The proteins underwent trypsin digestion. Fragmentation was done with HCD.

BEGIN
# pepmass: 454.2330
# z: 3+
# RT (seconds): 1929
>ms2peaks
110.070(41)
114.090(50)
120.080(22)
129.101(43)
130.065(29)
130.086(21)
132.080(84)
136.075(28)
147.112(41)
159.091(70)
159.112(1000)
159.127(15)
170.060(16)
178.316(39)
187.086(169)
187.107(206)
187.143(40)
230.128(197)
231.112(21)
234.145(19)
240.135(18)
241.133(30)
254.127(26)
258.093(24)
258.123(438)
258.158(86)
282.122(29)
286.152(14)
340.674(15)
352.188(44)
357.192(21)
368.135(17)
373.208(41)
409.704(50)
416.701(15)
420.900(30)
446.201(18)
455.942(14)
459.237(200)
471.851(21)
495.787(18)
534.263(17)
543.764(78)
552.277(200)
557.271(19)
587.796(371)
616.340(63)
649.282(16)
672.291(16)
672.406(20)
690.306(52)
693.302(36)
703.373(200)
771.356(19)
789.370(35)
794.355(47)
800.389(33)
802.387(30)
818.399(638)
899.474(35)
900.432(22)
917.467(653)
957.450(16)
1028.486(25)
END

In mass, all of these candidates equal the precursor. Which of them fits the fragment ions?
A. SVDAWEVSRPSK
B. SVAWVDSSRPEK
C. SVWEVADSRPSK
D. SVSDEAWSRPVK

B, namely SVAWVDSSRPEK.

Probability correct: 0.99
What each peak is: 147.11 -> y1, 373.21 -> y3, 616.34 -> y5, 703.37 -> y6, 352.19 -> y6²⁺, 818.40 -> y7, 409.70 -> y7²⁺, 917.47 -> y8, 459.24 -> y8²⁺, 552.28 -> y9²⁺, 587.80 -> y10²⁺, 187.11 -> b2, 129.10 -> y1-H2O, 130.09 -> y1-NH3, 800.39 -> y7-H2O, 543.76 -> y9-NH3²⁺, 240.14 -> b3-H2O, 534.26 -> b10-H2O²⁺, 159.11 -> a2, 230.13 -> internal AW-CO, 258.12 -> internal AW, 258.16 -> internal WV-CO, 286.15 -> internal WV, 357.19 -> internal VAW, 446.20 -> internal DSSR, 159.09 -> immonium W